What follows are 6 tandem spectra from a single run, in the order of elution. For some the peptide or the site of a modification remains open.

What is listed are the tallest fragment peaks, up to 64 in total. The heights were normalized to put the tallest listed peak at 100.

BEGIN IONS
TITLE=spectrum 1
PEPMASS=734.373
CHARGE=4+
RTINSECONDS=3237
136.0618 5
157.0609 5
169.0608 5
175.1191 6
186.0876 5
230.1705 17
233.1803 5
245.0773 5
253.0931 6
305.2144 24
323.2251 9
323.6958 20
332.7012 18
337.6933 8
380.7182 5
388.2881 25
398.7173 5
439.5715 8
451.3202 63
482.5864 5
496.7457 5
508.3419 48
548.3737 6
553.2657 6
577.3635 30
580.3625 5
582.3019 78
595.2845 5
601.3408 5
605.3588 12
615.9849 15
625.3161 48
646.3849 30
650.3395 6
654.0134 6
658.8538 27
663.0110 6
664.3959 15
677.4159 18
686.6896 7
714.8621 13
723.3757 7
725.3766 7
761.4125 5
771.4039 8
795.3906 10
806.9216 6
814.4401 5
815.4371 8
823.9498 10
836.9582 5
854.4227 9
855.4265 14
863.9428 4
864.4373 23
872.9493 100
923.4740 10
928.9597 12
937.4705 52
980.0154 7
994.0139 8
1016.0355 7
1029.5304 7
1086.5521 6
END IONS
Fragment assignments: {"y1": 451.3202, "y2": 508.3419, "b7++": 601.3408, "b8++": 658.8538, "b8+++": 439.5715, "b9++": 723.3757, "b9+++": 482.5864, "b11++": 815.4371, "b12++": 872.9493, "b12+++": 582.3019, "b13++": 937.4705, "b13+++": 625.3161, "b14++": 994.0139, "b14+++": 663.0110, "b15++": 1029.5304, "b15+++": 686.6896, "b16++": 1086.5521, "y3-H3PO4": 577.3635, "y4-H3PO4": 664.3959, "y4-H3PO4++": 332.7012, "b8-NH3++": 650.3395, "b9-NH3++": 714.8621, "b10-NH3++": 771.4039, "b11-NH3++": 806.9216, "b12-H2O++": 863.9428, "b12-NH3++": 864.4373, "b13-NH3++": 928.9597, "internal AN": 186.0876, "internal DE": 245.0773, "cleaved tag": 305.2144}
Interpretation: [TMTpro]-RQAQQERDELADEIANSS[Phospho]GK[TMTpro] picked at isotope +1
Confidence: strong
Other possibilities: [TMTpro]-RQAQQERDELADEIANS[Phospho]SGK[TMTpro] picked at isotope +1, very weak
Localization is not certain.
Calculated mass: 2932.4537 Da; Bonds covered: 11 of 19; Protein: Myosin-9 (Myh9, Q8VDD5); Neutral mass: 2933.463 Da (M+1 peak)

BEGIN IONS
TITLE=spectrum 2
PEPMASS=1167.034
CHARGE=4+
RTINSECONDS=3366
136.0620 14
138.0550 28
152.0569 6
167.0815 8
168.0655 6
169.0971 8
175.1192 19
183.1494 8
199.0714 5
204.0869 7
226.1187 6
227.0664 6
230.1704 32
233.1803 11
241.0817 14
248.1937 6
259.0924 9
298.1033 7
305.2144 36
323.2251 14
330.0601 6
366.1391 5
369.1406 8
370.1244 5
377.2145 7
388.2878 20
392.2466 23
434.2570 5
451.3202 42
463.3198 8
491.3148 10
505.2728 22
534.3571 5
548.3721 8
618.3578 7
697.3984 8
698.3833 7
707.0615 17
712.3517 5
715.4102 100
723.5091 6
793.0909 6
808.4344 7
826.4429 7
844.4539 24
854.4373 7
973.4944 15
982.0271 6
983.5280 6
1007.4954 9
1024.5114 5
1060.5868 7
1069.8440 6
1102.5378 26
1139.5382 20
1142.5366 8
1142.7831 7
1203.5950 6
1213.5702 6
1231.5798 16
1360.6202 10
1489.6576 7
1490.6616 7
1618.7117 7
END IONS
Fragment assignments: {"y1": 175.1192, "y3": 377.2145, "y5": 505.2728, "y6": 618.3578, "y7": 715.4102, "y8": 844.4539, "y9": 973.4944, "y10": 1102.5378, "y11": 1231.5798, "y12": 1360.6202, "y13": 1489.6576, "y14": 1618.7117, "b1": 392.2466, "b2": 491.3148, "b5": 808.4344, "b7": 1024.5114, "b8": 1139.5382, "b11+++": 707.0615, "b13+++": 793.0909, "y7-H2O": 697.3984, "y7-NH3": 698.3833, "y8-H2O": 826.4429, "y11-H2O": 1213.5702, "a2": 463.3198, "internal EE-H2O": 241.0817, "internal EE": 259.0924, "cleaved tag": 305.2144, "y13 iso1": 1490.6616}
Interpretation: [TMTpro]-SVSETSEDK[TMTpro]K[TMTpro]DEES[Phospho]DEEEEEEEEEEPLGATTR picked at isotope +1
Confidence: very strong
Calculated mass: 4663.1015 Da; Bonds covered: 19 of 31; Protein: Biorientation of chromosomes in cell division protein 1-like 1 (Bod1l, E9Q6J5); Neutral mass: 4664.107 Da (M+1 peak)

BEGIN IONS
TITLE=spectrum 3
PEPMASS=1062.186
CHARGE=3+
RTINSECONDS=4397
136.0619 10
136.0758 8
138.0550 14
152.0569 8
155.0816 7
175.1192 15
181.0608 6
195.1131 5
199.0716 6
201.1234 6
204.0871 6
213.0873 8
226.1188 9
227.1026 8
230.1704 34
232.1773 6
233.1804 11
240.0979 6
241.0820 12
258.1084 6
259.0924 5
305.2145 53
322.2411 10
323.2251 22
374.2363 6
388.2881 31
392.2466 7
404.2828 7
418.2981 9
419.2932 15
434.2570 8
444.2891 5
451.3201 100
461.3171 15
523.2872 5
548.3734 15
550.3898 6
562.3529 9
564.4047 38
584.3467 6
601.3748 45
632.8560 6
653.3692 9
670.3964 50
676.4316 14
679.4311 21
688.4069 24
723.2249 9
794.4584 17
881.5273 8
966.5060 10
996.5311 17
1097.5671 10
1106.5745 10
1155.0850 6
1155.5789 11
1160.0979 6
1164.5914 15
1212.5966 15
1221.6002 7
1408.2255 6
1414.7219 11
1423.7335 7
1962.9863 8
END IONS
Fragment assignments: {"y1": 451.3201, "y2": 564.4047, "y3": 679.4311, "y4": 794.4584, "y6": 966.5060, "b1": 461.3171, "b3-H2O": 601.3748, "b4-H3PO4": 688.4069, "b9-H3PO4++": 632.8560, "imm. Y": 136.0758, "cleaved tag": 305.2145}
Interpretation: [TMTpro]-RGTS[Phospho]PRPPEGGLGYS[Phospho]QLGDDDLK[TMTpro] picked at isotope +1
Confidence: weak
Other possibilities: [TMTpro]-RGTS[Phospho]PRPPEGGLGY[Phospho]SQLGDDDLK[TMTpro] picked at isotope +1, very weak; [TMTpro]-RGT[Phospho]SPRPPEGGLGYS[Phospho]QLGDDDLK[TMTpro] picked at isotope +1, very weak
Localization is not certain.
Neutral mass: 3183.536 Da (M+1 peak)

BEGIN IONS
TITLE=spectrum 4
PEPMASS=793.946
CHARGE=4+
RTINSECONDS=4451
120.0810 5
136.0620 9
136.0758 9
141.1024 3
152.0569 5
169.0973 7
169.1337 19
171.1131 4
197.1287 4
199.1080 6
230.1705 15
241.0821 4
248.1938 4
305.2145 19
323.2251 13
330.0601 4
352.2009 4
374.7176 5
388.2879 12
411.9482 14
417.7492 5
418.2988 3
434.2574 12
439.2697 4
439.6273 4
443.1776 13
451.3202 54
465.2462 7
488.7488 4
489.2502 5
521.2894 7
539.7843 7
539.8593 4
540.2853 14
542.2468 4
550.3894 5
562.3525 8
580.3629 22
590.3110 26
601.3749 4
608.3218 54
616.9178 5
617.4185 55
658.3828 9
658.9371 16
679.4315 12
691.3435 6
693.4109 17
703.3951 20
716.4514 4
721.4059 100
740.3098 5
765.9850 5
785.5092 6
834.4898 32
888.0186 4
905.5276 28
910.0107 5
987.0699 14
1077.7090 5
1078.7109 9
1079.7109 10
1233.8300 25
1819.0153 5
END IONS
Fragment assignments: {"y1": 451.3202, "y5": 1233.8300, "y5++": 617.4185, "y5+++": 411.9482, "b1": 434.2574, "b2": 521.2894, "b3": 608.3218, "b4": 721.4059, "b5": 834.4898, "b6": 905.5276, "y6-H3PO4++": 658.9371, "y7-H3PO4++": 716.4514, "y8-H3PO4++": 765.9850, "y10-H3PO4++": 888.0186, "y12-H3PO4++": 987.0699, "b3-H2O": 590.3110, "b4-H2O": 703.3951, "a4": 693.4109, "internal AP-CO": 141.1024, "internal AP": 169.0973, "internal PV-CO": 169.1337, "internal PT-CO": 171.1131, "internal PV": 197.1287, "internal PT": 199.1080, "internal PTED": 443.1776, "internal PTEDV": 542.2468, "cleaved tag": 305.2145}
Interpretation: [TMTpro]-ESSIIAPVPTEDVDT[Phospho]PPRK[TMTpro]K[TMTpro] picked at isotope +1
Confidence: very strong
Calculated mass: 3170.7410 Da; Bonds covered: 8 of 19; Protein: Histone-lysine N-methyltransferase EZH2 (Ezh2, Q61188); Neutral mass: 3171.755 Da (M+1 peak)

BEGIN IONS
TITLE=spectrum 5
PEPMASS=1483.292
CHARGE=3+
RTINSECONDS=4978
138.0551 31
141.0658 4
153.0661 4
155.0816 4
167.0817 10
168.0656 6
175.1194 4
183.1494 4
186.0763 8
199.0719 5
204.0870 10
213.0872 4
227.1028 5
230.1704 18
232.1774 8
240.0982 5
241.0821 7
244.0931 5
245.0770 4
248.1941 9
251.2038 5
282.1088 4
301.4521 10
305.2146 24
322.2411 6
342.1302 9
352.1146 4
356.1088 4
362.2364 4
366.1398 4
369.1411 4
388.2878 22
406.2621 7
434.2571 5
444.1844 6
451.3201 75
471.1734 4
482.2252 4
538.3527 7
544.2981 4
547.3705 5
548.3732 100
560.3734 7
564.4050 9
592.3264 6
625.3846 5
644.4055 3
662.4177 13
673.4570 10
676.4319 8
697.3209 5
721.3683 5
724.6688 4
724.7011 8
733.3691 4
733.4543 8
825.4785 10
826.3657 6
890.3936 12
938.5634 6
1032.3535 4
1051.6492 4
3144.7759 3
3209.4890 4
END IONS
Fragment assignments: {"y1": 451.3201, "y2": 548.3732, "y3": 662.4177, "y4": 825.4785, "y5": 938.5634, "y6": 1051.6492, "b1": 406.2621, "b3": 592.3264, "b4": 721.3683, "b9++": 697.3209, "b11++": 826.3657, "b12++": 890.3936, "y3-H2O": 644.4055, "internal EN": 244.0931, "internal ED": 245.0770, "cleaved tag": 305.2146}
Interpretation: [TMTpro]-TGEEREEEEEEQIS[Phospho]ES[Phospho]ES[Phospho]EDEENEIIYNPK[TMTpro]
Confidence: moderate
Neutral mass: 4446.854 Da

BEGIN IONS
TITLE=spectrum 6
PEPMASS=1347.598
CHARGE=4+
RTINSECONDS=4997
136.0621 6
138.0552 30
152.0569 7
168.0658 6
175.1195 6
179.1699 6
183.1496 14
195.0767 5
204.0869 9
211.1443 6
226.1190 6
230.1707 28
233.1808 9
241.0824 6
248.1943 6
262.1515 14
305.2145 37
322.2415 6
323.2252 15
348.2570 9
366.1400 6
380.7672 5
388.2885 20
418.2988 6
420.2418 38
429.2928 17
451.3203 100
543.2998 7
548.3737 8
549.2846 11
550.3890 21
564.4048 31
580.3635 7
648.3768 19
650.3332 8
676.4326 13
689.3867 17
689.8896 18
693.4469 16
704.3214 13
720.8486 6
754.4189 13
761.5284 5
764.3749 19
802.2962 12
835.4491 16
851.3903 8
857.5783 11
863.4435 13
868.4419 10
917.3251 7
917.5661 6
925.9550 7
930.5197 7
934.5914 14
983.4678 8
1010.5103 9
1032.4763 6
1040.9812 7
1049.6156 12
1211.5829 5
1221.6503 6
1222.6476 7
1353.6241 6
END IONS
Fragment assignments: {"y1": 451.3203, "y2": 564.4048, "y3": 693.4469, "y5": 934.5914, "y6": 1049.6156, "y9++": 689.3867, "y12++": 868.4419, "y13++": 925.9550, "y14++": 983.4678, "y15++": 1040.9812, "y18++": 1211.5829, "b1": 420.2418, "b2": 549.2846, "b3": 650.3332, "b4": 764.3749, "b5": 863.4435, "b6++": 648.3768, "y5-NH3": 917.5661, "y15-NH3++": 1032.4763, "y21-NH3++": 1353.6241, "a5": 835.4491, "cleaved tag": 305.2145, "y9++ iso1": 689.8896}
Interpretation: [TMTpro]-DETNVK[TMTpro]M[Oxidation]ES[Phospho]EAGADDS[Phospho]AEEGDLLDDDDNEDRGDDQLELK[TMTpro] picked at isotope +1
Confidence: strong
Calculated mass: 5385.3222 Da; Bonds covered: 17 of 38; Protein: Heterogeneous nuclear ribonucleoproteins C1/C2 (Hnrnpc, Q9Z204); Neutral mass: 5386.363 Da (M+1 peak)

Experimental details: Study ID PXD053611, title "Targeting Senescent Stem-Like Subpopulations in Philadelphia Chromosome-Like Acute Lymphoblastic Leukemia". Source organism: Mus musculus. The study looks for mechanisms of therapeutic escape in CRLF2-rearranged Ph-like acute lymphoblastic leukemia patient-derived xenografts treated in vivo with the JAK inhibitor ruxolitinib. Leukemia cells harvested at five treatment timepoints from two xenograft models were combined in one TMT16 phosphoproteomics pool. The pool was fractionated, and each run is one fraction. Proteins were cut into peptides with trypsin. How were the spectra acquired? On Q Exactive HF, using HCD.